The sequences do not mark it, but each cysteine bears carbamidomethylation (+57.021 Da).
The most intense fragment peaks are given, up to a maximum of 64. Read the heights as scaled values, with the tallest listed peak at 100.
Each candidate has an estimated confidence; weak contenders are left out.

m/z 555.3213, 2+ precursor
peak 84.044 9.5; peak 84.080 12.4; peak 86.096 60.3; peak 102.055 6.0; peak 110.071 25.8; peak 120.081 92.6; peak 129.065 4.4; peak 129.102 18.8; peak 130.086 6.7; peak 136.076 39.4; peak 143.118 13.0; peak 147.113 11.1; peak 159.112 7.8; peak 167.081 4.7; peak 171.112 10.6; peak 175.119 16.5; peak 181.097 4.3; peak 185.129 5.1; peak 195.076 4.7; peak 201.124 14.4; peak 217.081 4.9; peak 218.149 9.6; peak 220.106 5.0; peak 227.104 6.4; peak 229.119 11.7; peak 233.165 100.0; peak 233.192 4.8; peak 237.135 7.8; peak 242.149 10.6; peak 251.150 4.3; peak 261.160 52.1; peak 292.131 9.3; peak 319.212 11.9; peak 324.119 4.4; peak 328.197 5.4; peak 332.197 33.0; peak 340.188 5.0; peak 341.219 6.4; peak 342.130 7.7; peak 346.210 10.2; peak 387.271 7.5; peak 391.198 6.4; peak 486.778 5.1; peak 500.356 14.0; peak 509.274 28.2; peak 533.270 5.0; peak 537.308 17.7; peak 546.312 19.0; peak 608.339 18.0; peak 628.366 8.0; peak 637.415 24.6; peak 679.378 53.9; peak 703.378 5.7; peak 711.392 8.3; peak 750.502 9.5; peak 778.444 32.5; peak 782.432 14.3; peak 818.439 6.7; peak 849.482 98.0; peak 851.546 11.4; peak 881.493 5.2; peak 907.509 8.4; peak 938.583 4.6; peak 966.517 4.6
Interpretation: FLAVAVYQAK
Confidence in the match: 99%
Modifications: none
Chemical formula: C54H84N12O13
Mass error: -0.0 ppm
Intensity explained: 72%
Precursor neutral mass: 1108.628 Da
Ion assignments:
peak 84.044 9.5 imm(Q-NH3); peak 84.080 12.4 imm(K-NH3); peak 86.096 60.3 imm(L/I); peak 102.055 6.0 ?; peak 110.071 25.8 ?; peak 120.081 92.6 imm(F); peak 129.065 4.4 ?; peak 129.102 18.8 y1-H2O; peak 130.086 6.7 y1-NH3; peak 136.076 39.4 imm(Y); peak 143.118 13.0 int AV-CO; peak 147.113 11.1 y1; peak 159.112 7.8 ?; peak 167.081 4.7 ?; peak 171.112 10.6 int AV; peak 175.119 16.5 ?; peak 181.097 4.3 ?; peak 185.129 5.1 int LA; peak 195.076 4.7 ?; peak 201.124 14.4 y2-NH3; peak 217.081 4.9 ?; peak 218.149 9.6 y2; peak 220.106 5.0 ?; peak 227.104 6.4 ?; peak 229.119 11.7 ?; peak 233.165 100.0 a2; peak 233.192 4.8 ?; peak 237.135 7.8 ?; peak 242.149 10.6 int AVA; peak 251.150 4.3 ?; peak 261.160 52.1 b2; peak 292.131 9.3 int YQ; peak 319.212 11.9 ?; peak 324.119 4.4 ?; peak 328.197 5.4 y3-H2O; peak 332.197 33.0 b3; peak 340.188 5.0 y6++; peak 341.219 6.4 int AVAV; peak 342.130 7.7 ?; peak 346.210 10.2 y3; peak 387.271 7.5 ?; peak 391.198 6.4 int VYQ; peak 486.778 5.1 ?; peak 500.356 14.0 ?; peak 509.274 28.2 y4; peak 533.270 5.0 ?; peak 537.308 17.7 ?; peak 546.312 19.0 p-H2O++; peak 608.339 18.0 y5; peak 628.366 8.0 ?; peak 637.415 24.6 ?; peak 679.378 53.9 y6; peak 703.378 5.7 ?; peak 711.392 8.3 ?; peak 750.502 9.5 ?; peak 778.444 32.5 y7; peak 782.432 14.3 ?; peak 818.439 6.7 ?; peak 849.482 98.0 y8; peak 851.546 11.4 ?; peak 881.493 5.2 ?; peak 907.509 8.4 ?; peak 938.583 4.6 ?; peak 966.517 4.6 ?

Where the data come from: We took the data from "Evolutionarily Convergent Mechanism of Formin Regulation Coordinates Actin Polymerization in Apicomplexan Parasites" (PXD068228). Origin (species): Toxoplasma gondii ME49. The sample: strain: ME49; extract: in-gel tryptic digest. Digest: trypsin. Data acquired on Orbitrap Eclipse.